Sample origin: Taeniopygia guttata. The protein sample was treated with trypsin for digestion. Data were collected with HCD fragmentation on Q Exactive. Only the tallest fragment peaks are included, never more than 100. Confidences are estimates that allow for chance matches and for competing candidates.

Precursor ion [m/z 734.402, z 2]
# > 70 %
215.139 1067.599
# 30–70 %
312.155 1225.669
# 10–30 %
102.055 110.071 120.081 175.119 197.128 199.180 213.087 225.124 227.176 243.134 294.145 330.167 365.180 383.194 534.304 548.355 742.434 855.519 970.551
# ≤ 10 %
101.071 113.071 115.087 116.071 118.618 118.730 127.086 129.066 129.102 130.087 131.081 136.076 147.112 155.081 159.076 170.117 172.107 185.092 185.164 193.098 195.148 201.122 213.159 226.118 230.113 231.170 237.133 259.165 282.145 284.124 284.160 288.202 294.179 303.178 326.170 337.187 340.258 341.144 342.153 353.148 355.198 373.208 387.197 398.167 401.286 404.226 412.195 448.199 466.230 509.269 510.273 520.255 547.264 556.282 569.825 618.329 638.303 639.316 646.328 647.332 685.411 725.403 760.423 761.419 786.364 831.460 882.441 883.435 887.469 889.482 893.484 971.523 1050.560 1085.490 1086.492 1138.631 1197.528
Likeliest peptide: EISAPDLGHFLLR
Confidence: 99%
Chemical formula: C67H106N18O19
Calculated monoisotopic mass: 1466.7882 Da
Matched intensity: 70%
Bonds covered: 11 of 12
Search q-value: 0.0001
Protein: NAD(P)-binding domain-containing protein (A0A674H3V4)
Organism: Taeniopygia guttata
Measured neutral mass: 1466.789 Da
Fragment matches: 102.055 [a(1)], 110.071 [immonium H], 120.081 [immonium F], 131.081 [int. SA-CO], 159.076 [int. SA], 175.119 [y(1)], 185.092 [int. PD-CO], 199.180 [int. LL-CO], 201.122 [int. IS], 213.087 [int. PD], 215.139 [a(2)], 225.124 [b(2)-H2O], 227.176 [int. LL], 243.134 [b(2)], 284.124 [int. APD], 288.202 [y(2)], 312.155 [b(3)-H2O], 326.170 [int. PDL], 330.167 [b(3)], 383.194 [b(4)-H2O], 401.286 [y(3)], 520.255 [int. PDLGH], 534.304 [y(9)²⁺], 548.355 [y(4)], 569.825 [y(10)²⁺], 685.411 [y(5)], 725.403 [p-H2O²⁺], 742.434 [y(6)], 855.519 [y(7)], 970.551 [y(8)], 1050.560 [y(9)-NH3], 1067.599 [y(9)], 1138.631 [y(10)], 1225.669 [y(11)]